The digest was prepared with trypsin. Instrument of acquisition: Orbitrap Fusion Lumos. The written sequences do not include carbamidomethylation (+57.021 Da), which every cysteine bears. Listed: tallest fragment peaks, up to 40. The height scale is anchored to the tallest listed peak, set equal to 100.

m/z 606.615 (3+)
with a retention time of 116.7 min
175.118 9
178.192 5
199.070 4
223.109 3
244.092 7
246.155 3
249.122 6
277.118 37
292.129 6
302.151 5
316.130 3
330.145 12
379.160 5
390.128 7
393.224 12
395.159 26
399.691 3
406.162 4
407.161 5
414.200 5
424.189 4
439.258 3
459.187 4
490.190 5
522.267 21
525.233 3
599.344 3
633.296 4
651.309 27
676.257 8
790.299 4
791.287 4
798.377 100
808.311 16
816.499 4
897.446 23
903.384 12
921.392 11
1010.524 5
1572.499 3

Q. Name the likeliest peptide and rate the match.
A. ESYQDANLVFEEFAR
Reliability: near certain

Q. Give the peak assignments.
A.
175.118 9 y1
178.192 5 unknown
199.070 4 b2-H2O
223.109 3 unknown
244.092 7 int(QD)
246.155 3 y2
249.122 6 int(FE-CO)
277.118 37 int(FE)
292.129 6 int(YQ)
302.151 5 unknown
316.130 3 unknown
330.145 12 unknown
379.160 5 int(SYQ)
390.128 7 unknown
393.224 12 y3
395.159 26 unknown
399.691 3 y6(2+)
406.162 4 int(FEE)
407.161 5 unknown
414.200 5 int(DANL)
424.189 4 unknown
439.258 3 unknown
459.187 4 unknown
490.190 5 b4-H2O
522.267 21 y4
525.233 3 unknown
599.344 3 unknown
633.296 4 y5-H2O
651.309 27 y5
676.257 8 b6-H2O
790.299 4 b7-H2O
791.287 4 b7-NH3
798.377 100 y6
808.311 16 b7
816.499 4 unknown
897.446 23 y7
903.384 12 b8-H2O
921.392 11 b8
1010.524 5 y8
1572.499 3 unknown

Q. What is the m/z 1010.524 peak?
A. You are looking at y8 at m/z 1010.524, which corresponds to the last 8 residues (LVFEEFAR), charge 1+.

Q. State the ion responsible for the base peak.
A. The annotation at m/z 798.377 is y6, which stands for the last 6 residues (FEEFAR), charge 1+.